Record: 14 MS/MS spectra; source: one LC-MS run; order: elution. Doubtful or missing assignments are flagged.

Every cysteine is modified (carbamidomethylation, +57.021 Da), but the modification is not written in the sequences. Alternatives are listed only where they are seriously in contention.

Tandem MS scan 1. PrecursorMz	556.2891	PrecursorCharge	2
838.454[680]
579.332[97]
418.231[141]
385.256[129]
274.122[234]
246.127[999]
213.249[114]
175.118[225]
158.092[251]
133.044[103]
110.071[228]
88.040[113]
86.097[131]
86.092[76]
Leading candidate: CLSTAGHPIR, 90%
Explained peaks:
imm(L/I)	86.10
imm(H)	110.07
a1	133.04
y1-NH3	158.09
y1	175.12
a2	246.13
b2	274.12
y3	385.26
y5	579.33
y8	838.45

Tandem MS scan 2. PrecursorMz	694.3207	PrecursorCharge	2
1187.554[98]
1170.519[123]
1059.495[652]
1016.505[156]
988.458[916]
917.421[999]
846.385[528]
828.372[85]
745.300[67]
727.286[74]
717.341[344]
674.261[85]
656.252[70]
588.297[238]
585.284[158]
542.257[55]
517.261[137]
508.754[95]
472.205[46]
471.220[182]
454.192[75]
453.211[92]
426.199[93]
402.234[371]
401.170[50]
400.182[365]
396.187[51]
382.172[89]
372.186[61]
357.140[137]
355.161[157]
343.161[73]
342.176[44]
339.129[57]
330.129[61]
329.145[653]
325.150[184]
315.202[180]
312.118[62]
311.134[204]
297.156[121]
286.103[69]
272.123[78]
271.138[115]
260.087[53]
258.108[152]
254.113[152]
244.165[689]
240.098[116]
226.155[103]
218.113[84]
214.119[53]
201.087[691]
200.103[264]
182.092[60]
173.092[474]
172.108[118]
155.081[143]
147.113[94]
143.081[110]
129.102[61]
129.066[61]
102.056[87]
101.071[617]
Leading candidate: AEQAAAEEADSAPK, 99%
Explained peaks:
imm(Q)	101.07
imm(E)	102.06
y1-H2O	129.10
internal-AA	143.08
y1	147.11
internal-QA-CO	172.11
a2	173.09
internal-QA	200.10
b2	201.09
internal-AAA	214.12
y2-H2O	226.16
internal-EQ-H2O	240.10
y2	244.17
internal-AAE-H2O	254.11
internal-EQ	258.11
internal-QAA	271.14
internal-AAE	272.12
b3-H2O	311.13
b3-NH3	312.12
y3	315.20
b3	329.15
internal-AEE	330.13
internal-QAAA	342.18
internal-AAAE	343.16
a4	372.19
b4-H2O	382.17
b4	400.18
internal-AAEE	401.17
y4	402.23
b5-H2O	453.21
b5-NH3	454.19
b5	471.22
y5	517.26
b6	542.26
y6	588.30
y7	717.34
y8-H2O	828.37
y8	846.39
y9	917.42
y10	988.46
y11	1059.50
y12-NH3	1170.52
y12	1187.55

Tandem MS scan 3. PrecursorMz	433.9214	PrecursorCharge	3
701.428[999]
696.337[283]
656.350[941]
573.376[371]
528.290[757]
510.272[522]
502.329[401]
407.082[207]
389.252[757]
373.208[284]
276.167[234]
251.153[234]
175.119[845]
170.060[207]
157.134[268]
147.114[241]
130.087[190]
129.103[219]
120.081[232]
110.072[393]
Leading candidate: RAVNSAGAALLTR, 99%
Explained peaks:
y1	175.12
y2	276.17
y3	389.25
y4	502.33
b5-H2O	510.27
b5	528.29
y5	573.38
b7	656.35
y7	701.43

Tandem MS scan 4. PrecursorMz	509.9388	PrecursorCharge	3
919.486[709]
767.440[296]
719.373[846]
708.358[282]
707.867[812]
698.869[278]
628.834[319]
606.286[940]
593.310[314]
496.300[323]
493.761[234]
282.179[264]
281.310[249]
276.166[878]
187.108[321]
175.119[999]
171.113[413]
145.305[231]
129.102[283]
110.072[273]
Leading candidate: IGTASDRSPFALHR, 90%
Explained peaks:
imm(H)	110.07
b2	171.11
y1	175.12
y4	496.30
y10++	593.31
y11++	628.83
y13++	707.87

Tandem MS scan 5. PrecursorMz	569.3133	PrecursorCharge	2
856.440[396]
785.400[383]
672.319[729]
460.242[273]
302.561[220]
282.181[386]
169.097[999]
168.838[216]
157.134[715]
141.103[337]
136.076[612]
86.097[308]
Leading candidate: ALPALPDSPEK, 75% or APLALPDSPEK, 15%
Two adjacent residues could be the other way round.
Explained peaks for the leading candidate:
imm(L/I)	86.10
internal-PA-CO	141.10
a2	157.13
internal-PA	169.10
b3	282.18
y4	460.24
y6	672.32
y7	785.40
y8	856.44

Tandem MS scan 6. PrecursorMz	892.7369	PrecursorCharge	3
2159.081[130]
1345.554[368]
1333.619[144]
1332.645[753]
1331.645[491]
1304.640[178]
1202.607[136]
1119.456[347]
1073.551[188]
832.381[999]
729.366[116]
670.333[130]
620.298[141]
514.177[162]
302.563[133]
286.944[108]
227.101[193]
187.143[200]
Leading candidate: TIDRPVLYDEEPEGDDPDSEATGR, 90%
Explained peaks:
a2	187.14
internal-EP	227.10
internal-PEGDD	514.18
y6	620.30
y8	832.38
b9	1073.55
y11	1119.46
b10	1202.61
b11	1331.65
b11 isotope	1332.65
y13	1345.55

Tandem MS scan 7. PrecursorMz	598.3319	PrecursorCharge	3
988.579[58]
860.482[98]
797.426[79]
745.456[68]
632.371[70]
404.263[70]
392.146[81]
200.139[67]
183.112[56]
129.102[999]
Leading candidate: KAKEQVTHSLVYAYR, 60%
Explained peaks:
b2-NH3	183.11
b2	200.14
y13++	797.43

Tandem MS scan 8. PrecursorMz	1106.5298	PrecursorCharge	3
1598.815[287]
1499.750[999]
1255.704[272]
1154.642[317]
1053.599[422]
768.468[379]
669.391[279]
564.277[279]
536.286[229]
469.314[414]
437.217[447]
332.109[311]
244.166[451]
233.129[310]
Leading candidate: FGPYVQENDPVSEDAAVDETTGEVVEAPKPK, 90%
Explained peaks:
y2	244.17
internal-SED	332.11
y4	469.31
a5	536.29
b5	564.28
y6	669.39
y7	768.47
y10	1053.60
y11	1154.64
y12	1255.70
y14	1499.75
y15	1598.82

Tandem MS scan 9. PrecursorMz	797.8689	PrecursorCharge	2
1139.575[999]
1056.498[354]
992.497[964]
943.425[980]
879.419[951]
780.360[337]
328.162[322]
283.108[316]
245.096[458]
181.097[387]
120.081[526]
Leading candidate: M[Oxidation]PFFLYSLEEM[Oxidation]R, 90%
Explained peaks:
imm(F)	120.08
b2-CH4SO	181.10
b2	245.10
y6	780.36
y7-CH4SO	879.42
y7	943.43
y8	1056.50
y9-CH4SO	1139.58

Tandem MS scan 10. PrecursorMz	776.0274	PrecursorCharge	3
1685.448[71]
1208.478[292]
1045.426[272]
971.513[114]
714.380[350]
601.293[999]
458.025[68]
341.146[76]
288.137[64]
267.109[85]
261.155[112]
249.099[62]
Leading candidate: EHPEFFEEYFGTVIPAGDNK, 90%
Explained peaks:
b2-H2O	249.10
y2	261.16
b2	267.11
internal-PAGD	341.15
y6	601.29
y7	714.38
y10	971.51
b8	1045.43
b9	1208.48

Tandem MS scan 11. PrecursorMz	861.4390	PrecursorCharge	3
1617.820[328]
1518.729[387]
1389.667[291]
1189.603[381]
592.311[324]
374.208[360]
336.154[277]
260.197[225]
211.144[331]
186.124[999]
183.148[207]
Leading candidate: GKTYAAPLYVEAEFMNHLTGEIK, 90%
Explained peaks:
internal-PL-CO	183.15
b2	186.12
internal-PL	211.14
y2	260.20
internal-TYA	336.15
internal-PLY	374.21
b6	592.31
y10	1189.60
y13	1518.73

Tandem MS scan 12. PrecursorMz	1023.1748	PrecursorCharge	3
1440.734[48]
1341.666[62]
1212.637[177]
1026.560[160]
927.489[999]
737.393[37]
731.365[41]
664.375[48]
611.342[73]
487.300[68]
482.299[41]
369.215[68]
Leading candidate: TPIGLETAGPAHFGYDVEWVPVEDIAQR, 90%
Explained peaks:
b4	369.22
b5	482.30
y4	487.30
b6	611.34
y6	731.37
y8	927.49
y9	1026.56
y10	1212.64
y11	1341.67
y12	1440.73

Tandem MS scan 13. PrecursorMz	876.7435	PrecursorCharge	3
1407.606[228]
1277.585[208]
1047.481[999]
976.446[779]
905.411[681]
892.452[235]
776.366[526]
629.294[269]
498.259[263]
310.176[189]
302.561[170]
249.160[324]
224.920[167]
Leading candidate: LYDKLAGMTGTAETEAAEFMSTYK, 90%
Explained peaks:
a2	249.16
y2	310.18
y4	498.26
y5	629.29
y6	776.37
b8	892.45
y7	905.41
y8	976.45
y9	1047.48
y11	1277.59

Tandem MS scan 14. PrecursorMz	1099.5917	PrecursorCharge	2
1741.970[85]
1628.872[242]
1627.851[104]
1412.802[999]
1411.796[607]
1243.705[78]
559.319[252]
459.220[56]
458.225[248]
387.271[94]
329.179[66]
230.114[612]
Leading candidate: TQVEISEPAPFVLIDGDVLR, 65% or TQVELSEPAPFVLIDGDVLR, 20%
Leucine and isoleucine cannot be told apart here.
Explained peaks for the leading candidate:
b2	230.11
b3	329.18
y3	387.27
b4	458.23
y5	559.32
y11	1243.71
y13	1411.80
y13 isotope	1412.80
y15	1627.85

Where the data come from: Taxonomy: Microbacterium sp. Sample details: strain: Viu2A. Digest: trypsin. For these measurements the instrument was Q Exactive HF.